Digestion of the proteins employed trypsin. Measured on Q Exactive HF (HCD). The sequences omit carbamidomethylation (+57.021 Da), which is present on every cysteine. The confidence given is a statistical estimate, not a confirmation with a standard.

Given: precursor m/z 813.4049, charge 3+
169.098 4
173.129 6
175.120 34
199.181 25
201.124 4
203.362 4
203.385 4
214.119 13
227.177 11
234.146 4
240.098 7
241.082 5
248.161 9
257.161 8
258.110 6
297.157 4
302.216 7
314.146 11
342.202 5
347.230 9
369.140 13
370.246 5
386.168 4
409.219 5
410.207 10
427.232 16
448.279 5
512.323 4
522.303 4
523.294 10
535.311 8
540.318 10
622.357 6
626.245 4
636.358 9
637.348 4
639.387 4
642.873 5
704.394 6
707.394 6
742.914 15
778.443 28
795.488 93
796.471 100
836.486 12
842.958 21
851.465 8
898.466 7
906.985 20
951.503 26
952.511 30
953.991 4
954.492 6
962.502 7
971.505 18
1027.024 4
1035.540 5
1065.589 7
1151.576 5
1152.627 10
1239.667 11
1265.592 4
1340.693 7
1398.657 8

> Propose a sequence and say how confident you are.
1. [Gln->pyro-Glu]-QEQQEQEAAELQAVTAIAEGRR [99%]

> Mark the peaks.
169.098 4 ?
173.129 6 ?
175.120 34 y1
199.181 25 ?
201.124 4 ?
203.362 4 ?
203.385 4 ?
214.119 13 ?
227.177 11 ?
234.146 4 ?
240.098 7 AEG-18 internal
241.082 5 b2
248.161 9 ?
257.161 8 ?
258.110 6 AEG internal
297.157 4 ?
302.216 7 ?
314.146 11 ?
342.202 5 y6-18^2+
347.230 9 ?
369.140 13 b3
370.246 5 ?
386.168 4 EQQ internal
409.219 5 ?
410.207 10 ?
427.232 16 ?
448.279 5 ?
512.323 4 ?
522.303 4 y10^2+
523.294 10 ?
535.311 8 ?
540.318 10 ?
622.357 6 ?
626.245 4 b5
636.358 9 ?
637.348 4 ?
639.387 4 ?
642.873 5 y12^2+
704.394 6 ?
707.394 6 y13^2+
742.914 15 y14^2+
778.443 28 y15^2+
795.488 93 ?
796.471 100 ?
836.486 12 ?
842.958 21 y16^2+
851.465 8 ?
898.466 7 y17-17^2+
906.985 20 y17^2+
951.503 26 ?
952.511 30 ?
953.991 4 ?
954.492 6 ?
962.502 7 y18-18^2+
971.505 18 y18^2+
1027.024 4 y19-17^2+
1035.540 5 y19^2+
1065.589 7 ?
1151.576 5 ?
1152.627 10 ?
1239.667 11 ?
1265.592 4 ?
1340.693 7 ?
1398.657 8 ?

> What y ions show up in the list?
y1, y10, y12, y13, y14, y15, y16, y17, y18 and y19.

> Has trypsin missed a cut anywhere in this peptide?
1, located after R21.

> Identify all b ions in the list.
b2, b3 and b5.

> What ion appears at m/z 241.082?
Peak at m/z 241.082, assigned b2: the first 2 residues (QE), charge 1+.